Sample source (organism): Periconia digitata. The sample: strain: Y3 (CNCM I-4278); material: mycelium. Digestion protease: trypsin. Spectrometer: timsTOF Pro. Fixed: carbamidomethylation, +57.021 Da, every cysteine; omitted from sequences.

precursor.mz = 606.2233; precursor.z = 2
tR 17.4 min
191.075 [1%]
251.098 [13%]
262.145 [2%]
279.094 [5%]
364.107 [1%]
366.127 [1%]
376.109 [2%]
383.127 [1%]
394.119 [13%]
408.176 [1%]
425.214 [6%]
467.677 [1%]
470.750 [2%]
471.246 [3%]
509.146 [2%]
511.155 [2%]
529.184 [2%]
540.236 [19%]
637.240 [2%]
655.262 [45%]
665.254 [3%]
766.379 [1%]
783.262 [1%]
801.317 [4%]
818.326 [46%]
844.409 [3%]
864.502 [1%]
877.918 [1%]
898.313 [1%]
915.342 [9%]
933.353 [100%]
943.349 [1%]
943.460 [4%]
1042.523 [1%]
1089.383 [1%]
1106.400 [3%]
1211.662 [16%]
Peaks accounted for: 262.15: y2 | 425.21: y3 | 540.24: y4 | 655.26: y5 | 818.33: y6 | 933.35: y7 | 279.09: b2 | 394.12: b3 | 408.18: y3-17 | 637.24: y5-18 | 915.34: y7-18 | 376.11: b3-18 | 251.10: a2 | 366.13: a3 | 509.15: int DYDD
Top hit: DYDYDDYSR
Match confidence: high
Not ruled out: nothing close
Mods: none
Chemical formula: C52H66N12O22
Theoretical neutral mass: 1210.4415 Da
Precursor error: -7.8 ppm
Backbone bonds with an ion: 6 of 8
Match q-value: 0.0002
Measured neutral mass: 1210.432 Da
Order taken from the database: D1-Y2, S8-R9